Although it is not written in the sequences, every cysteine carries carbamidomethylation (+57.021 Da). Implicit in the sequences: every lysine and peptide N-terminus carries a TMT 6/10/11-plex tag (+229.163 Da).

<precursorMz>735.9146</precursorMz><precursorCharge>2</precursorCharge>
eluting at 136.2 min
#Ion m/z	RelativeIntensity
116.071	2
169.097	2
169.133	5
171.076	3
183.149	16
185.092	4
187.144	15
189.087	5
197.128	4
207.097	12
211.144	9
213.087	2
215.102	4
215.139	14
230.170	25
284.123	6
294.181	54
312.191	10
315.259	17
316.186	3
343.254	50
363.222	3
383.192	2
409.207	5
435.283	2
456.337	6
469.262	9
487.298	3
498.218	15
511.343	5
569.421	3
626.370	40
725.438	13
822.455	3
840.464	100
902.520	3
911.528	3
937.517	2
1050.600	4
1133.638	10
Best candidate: IPADVDPLTITS
Confidence: high, 99%
Mods: only the fixed ones; Theoretical neutral mass: 1469.8180 Da; Precursor error: -2.3 ppm; Cleavages seen: 8 of 11; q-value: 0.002; Source protein: Alpha-crystallin B chain (Cryab, P23927); Position in protein: 124-135; Protein's organism: Mus musculus; Peptide ends: one end was not made by the enzyme; Stretches of unproven order: P2-A3, T9-I10, T11-S12
Fragment ions:
840.464,b6
294.181,internal PLT-H2O
343.254,b1
626.370,b4
230.170,whole tag
315.259,a1
183.149,internal PL-CO
498.218,internal PADVD
187.144,internal LT-CO
215.139,internal LT
725.438,b5
207.097,y2
1133.638,b9-H2O
312.191,internal PLT
211.144,internal PL
284.123,internal PAD
511.343,b3
189.087,y2-H2O
215.102,internal DV
197.128,internal LT-H2O
185.092,internal DP-CO
1050.600,b8
316.186,internal TIT
822.455,b6-H2O
937.517,b7
169.097,internal PA
383.192,internal PADV
213.087,internal DP

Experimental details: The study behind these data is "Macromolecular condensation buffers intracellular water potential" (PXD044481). Sample: Mus musculus. Lysis in urea, Lys-C/trypsin digestion, TMT10plex labelling, pooled, basic pH reverse-phase fractionation into 18 fractions, nanoLC-MS/MS on Q Exactive Plus, data-dependent acquisition. Conditions of this sample: material: primary lung fibroblasts; tmt channels: control, hypoosmotic, hyperosmotic, low temperature, high temperature (duplicates) mixed in one run. enzyme=trypsin. Fragmentation by HCD.